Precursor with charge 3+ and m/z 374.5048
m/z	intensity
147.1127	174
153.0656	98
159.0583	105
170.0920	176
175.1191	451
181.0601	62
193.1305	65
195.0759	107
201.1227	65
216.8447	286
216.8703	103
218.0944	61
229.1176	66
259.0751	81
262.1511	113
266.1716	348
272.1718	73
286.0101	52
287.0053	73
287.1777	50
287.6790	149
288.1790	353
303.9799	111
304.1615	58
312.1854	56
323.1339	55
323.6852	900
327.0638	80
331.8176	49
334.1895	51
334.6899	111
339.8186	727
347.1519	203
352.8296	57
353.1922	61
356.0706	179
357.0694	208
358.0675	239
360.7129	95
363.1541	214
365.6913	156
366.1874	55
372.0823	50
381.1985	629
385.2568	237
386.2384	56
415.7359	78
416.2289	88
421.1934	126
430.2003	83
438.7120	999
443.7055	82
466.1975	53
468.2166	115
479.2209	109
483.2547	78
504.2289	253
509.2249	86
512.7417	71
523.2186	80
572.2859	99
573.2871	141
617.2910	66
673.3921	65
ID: NMDDDRISR - very high
Molecular formula: C42H72N16O18S; Calculated mass: 1120.4931 Da; Intensity explained: 37%; Bonds covered: 7 of 8; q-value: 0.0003; Protein: Eukaryotic translation initiation factor 3 subunit A (EIF3A, A0AAA9S6A7); Location: 1121-1129; Taxon: Bos taurus; Precursor neutral mass: 1120.493 Da
Fragment matches:
438.71 y7(2+)
323.69 y5(2+)
381.20 y6(2+)
175.12 y1
266.17 y4(2+)
504.23 y8(2+)
262.15 y2
430.20 y7-17(2+)
218.09 a2

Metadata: Derived from Bos taurus. Sample conditions: material: testes parenchyma. Enzyme: trypsin. The peptide ions were fragmented by HCD; the mass spectrometer was Q Exactive.